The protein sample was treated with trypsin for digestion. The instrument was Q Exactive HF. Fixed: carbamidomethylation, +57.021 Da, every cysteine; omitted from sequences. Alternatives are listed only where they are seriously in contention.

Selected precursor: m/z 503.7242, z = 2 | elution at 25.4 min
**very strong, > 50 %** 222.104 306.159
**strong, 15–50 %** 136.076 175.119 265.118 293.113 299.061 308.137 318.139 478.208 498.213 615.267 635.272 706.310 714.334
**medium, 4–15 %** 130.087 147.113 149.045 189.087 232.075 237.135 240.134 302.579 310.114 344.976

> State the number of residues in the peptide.
Length: 8 residues.

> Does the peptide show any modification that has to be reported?
Nope.

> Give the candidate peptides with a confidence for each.
YEVHGDMR
Confidence: near certain, 99%

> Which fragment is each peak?
| m/z | ion |
|---|---|
| 175.119 | y1 |
| 306.159 | y2 |
| 478.208 | y4 |
| 615.267 | y5 |
| 308.137 | y5 2+ |
| 714.334 | y6 |
| 293.113 | b2 |
| 265.118 | a2 |
| 237.135 | VH internal |
| 310.114 | HGD internal |
| 136.076 | Imm-Y |

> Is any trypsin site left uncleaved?
Count: 0.